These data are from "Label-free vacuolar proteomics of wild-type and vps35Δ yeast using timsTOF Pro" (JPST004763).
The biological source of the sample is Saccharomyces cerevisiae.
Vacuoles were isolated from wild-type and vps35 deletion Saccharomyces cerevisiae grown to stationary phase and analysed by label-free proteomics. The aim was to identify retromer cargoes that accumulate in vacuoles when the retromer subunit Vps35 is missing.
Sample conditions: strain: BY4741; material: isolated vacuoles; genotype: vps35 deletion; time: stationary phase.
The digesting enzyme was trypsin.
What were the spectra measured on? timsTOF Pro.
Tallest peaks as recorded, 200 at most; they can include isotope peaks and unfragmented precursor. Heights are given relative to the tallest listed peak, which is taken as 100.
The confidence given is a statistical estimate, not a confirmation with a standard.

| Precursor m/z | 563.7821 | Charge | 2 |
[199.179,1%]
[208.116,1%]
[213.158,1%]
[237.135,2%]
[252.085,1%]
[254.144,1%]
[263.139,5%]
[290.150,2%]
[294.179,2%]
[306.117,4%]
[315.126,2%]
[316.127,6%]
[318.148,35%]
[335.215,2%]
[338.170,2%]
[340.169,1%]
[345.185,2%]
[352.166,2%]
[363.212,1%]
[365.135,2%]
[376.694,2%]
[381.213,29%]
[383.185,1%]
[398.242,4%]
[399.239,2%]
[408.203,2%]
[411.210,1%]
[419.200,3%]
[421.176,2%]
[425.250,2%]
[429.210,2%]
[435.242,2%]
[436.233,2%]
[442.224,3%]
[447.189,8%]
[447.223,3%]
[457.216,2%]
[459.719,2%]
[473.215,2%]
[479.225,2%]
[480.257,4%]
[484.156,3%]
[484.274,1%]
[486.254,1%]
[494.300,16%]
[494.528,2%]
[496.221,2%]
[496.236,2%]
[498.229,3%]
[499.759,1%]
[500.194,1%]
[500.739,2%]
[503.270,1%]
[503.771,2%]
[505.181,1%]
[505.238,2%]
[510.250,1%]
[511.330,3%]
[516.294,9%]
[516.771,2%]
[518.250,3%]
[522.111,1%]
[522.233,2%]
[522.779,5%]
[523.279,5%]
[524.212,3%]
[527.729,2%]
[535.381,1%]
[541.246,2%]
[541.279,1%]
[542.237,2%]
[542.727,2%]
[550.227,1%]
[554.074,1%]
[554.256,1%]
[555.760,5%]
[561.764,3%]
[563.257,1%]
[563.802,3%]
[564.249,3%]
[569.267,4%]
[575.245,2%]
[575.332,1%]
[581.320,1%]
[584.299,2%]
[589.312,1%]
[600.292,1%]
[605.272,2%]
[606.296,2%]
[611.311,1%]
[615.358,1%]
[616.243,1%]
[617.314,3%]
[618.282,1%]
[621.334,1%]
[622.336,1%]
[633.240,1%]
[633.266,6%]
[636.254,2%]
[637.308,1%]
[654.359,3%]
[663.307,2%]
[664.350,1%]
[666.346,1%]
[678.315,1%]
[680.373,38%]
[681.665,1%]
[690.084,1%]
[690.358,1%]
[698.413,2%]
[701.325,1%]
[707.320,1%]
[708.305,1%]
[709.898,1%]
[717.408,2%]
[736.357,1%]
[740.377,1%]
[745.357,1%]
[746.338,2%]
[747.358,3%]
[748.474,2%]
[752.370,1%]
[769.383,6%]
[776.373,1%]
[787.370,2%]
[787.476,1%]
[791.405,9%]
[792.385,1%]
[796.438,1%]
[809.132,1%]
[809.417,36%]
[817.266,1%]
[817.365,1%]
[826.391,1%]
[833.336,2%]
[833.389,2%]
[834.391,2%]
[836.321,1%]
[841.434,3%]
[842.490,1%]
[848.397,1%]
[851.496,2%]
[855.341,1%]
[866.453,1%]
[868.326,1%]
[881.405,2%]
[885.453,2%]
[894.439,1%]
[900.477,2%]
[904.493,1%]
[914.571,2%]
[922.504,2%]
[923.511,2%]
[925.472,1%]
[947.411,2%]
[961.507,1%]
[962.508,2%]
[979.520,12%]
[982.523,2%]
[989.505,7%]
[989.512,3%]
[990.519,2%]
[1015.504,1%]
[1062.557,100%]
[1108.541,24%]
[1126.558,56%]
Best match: M(+15.99)GLEWLSFK (confidence 99%)
Chemical formula: C53H79N11O14S; Backbone bonds with an ion: 7 of 8; Protein match: Vacuolar protein sorting-associated protein 62 (VPS62, P53285); Position in protein: 347-355; Organism: Saccharomyces cerevisiae; Neutral mass: 1125.550 Da; Residues the ladder does not order: F8-K9
Peak annotations: a3+ at 290.150; y2+ at 294.179; b3+ at 318.148; y3+ at 381.213; int. LEW at 429.210; b4+ at 447.189; y4+ at 494.300; b5-CH4SO+ at 569.267; a5+ at 605.272; b5+ at 633.266; y5+ at 680.373; b7-CH4SO+ at 769.383; y6-H2O+ at 791.405; y6-NH3+ at 792.385; y6+ at 809.417; b7+ at 833.389; b7+ M+1 at 834.391; y7-H2O+ at 904.493; y7+ at 922.504; y7+ M+1 at 923.511; y8-H2O+ at 961.507; y8-NH3+ at 962.508; y8+ at 979.520; precursor+ at 1126.558